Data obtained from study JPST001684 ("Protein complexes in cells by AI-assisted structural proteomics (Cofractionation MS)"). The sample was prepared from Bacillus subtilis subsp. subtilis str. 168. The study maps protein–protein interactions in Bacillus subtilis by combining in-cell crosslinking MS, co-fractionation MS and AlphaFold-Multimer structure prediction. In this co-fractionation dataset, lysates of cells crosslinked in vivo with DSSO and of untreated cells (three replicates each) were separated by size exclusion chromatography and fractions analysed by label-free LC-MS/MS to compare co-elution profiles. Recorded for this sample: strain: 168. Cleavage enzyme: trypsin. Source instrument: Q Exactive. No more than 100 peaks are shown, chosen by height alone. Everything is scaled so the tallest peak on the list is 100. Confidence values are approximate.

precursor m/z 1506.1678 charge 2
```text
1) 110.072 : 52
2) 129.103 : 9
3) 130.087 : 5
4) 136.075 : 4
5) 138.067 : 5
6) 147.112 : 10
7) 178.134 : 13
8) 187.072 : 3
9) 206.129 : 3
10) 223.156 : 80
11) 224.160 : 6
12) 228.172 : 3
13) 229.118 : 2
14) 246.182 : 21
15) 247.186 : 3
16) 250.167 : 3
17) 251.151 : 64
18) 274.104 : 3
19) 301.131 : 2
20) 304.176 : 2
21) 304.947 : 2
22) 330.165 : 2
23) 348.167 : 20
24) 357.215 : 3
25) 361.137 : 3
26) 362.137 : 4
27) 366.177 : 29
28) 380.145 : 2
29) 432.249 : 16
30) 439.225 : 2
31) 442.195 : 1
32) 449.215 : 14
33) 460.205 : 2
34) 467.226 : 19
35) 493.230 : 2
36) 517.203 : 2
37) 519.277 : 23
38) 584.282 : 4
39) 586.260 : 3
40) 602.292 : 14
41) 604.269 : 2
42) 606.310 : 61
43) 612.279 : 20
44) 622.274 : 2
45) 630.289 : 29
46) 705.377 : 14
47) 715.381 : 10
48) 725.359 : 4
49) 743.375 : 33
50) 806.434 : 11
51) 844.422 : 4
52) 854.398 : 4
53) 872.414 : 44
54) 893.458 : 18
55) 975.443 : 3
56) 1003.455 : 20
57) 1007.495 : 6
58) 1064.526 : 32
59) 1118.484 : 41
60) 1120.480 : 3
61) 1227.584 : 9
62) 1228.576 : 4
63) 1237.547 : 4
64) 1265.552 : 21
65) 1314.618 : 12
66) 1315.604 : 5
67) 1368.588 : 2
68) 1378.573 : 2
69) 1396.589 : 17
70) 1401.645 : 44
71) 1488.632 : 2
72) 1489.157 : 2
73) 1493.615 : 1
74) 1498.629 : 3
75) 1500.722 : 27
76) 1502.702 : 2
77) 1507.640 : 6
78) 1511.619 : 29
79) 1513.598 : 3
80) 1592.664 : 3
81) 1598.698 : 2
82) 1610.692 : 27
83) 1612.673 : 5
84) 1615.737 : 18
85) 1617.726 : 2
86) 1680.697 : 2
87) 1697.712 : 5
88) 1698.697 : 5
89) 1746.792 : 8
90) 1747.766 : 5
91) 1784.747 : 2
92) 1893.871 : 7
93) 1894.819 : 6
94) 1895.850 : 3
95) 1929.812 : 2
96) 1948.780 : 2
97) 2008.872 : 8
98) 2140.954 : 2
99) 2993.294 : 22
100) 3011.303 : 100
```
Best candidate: HIDTYLEMDFMDVSSYGNSTVSSGEVK
Probability: 99%
Chemical formula: C129H195N31O48S2
Explained intensity: 81%
Backbone bonds with an ion: 24 of 26
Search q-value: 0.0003
From protein: Hypoxanthine-guanine phosphoribosyltransferase (hprT, P37472)
Residues: 55-81
Species: Bacillus subtilis
Neutral mass: 3010.321 Da
What each peak is: 147.112 y1, 246.182 y2, 432.249 y4, 519.277 y5, 606.310 y6, 705.377 y7, 806.434 y8, 893.458 y9, 1007.495 y10, 1064.526 y11, 1227.584 y12, 1314.618 y13, 1401.645 y14, 1500.722 y15, 1615.737 y16, 1746.792 y17, 1893.871 y18, 2008.872 y19, 251.151 b2, 366.177 b3, 467.226 b4, 630.289 b5, 743.375 b6, 872.414 b7, 1003.455 b8, 1118.484 b9, 1265.552 b10, 1396.589 b11, 1511.619 b12, 1610.692 b13, 1697.712 b14, 1784.747 b15, 129.103 y1-H2O, 130.087 y1-NH3, 228.172 y2-H2O, 357.215 y3-H2O, 1598.698 y16-NH3, 348.167 b3-H2O, 449.215 b4-H2O, 612.279 b5-H2O, 725.359 b6-H2O, 854.398 b7-H2O, 1378.573 b11-H2O, 1493.615 b12-H2O, 1592.664 b13-H2O, 1929.812 b16-H2O, 223.156 a2, 602.292 a5, 715.381 a6, 844.422 a7, 187.072 int(GE), 229.118 int(ID), 274.104 int(SGE), 330.165 int(IDT), 361.137 int(SSGE), 362.137 int(DTY-H2O), 380.145 int(DTY), 493.230 int(IDTY), 110.072 immonium H, 136.075 immonium Y, 224.160 a2 isotope, 247.186 y2 isotope